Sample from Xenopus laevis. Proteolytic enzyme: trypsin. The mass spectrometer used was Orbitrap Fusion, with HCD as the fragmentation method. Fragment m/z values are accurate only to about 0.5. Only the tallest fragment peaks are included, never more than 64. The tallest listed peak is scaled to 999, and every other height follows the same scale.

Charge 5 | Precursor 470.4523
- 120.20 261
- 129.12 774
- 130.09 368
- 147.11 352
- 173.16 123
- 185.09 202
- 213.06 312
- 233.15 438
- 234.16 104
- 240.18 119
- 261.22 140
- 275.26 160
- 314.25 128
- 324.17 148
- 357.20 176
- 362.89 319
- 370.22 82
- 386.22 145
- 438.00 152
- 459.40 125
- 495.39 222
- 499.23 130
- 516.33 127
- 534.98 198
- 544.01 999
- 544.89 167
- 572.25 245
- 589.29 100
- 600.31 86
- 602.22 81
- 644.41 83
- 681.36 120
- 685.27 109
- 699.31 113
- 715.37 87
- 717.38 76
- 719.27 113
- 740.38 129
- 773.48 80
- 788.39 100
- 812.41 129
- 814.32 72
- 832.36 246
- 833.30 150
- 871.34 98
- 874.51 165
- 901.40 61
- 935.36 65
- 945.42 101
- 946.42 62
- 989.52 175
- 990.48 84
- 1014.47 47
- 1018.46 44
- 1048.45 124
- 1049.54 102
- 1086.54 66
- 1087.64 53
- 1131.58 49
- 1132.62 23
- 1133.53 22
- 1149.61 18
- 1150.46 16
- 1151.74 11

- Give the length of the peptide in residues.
  The peptide is 20 residues long.

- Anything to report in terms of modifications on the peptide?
  No, none to report.

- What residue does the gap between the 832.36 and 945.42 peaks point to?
  Between the peaks lies a gap of 113.06, matching leucine or isoleucine (L/I), for which the residue mass is 113.08.

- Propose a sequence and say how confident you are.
  LFTFHADICTLPDTEKQIKK, almost certain, 99%

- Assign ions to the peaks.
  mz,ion
147.11,y1
275.26,y2
516.33,y4
644.41,y5
773.48,y6
874.51,y7
438.00,y7(2+)
989.52,y8
495.39,y8(2+)
1086.54,y9
544.01,y9(2+)
600.31,y10(2+)
261.22,b2
324.17,b5(2+)
717.38,b6
832.36,b7
945.42,b8
1048.45,b9
1149.61,b10
788.39,b14(2+)
129.12,y1-H2O
370.22,y3-H2O
699.31,b6-H2O
814.32,b7-H2O
1131.58,b10-H2O
233.15,a2
120.20,Imm-F
833.30,b7 iso1
946.42,b8 iso1
990.48,y8 iso1
1049.54,b9 iso1
1087.64,y9 iso1
1132.62,b10-H2O iso1
1150.46,b10 iso1

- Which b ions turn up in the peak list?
  b2, b5, b6, b7, b8, b9, b10 and b14.

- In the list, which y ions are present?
  y1, y2, y4, y5, y6, y7, y8, y9 and y10.

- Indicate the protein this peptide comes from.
  Albumin (ALB, P02769, Bos taurus), residues 529 to 548.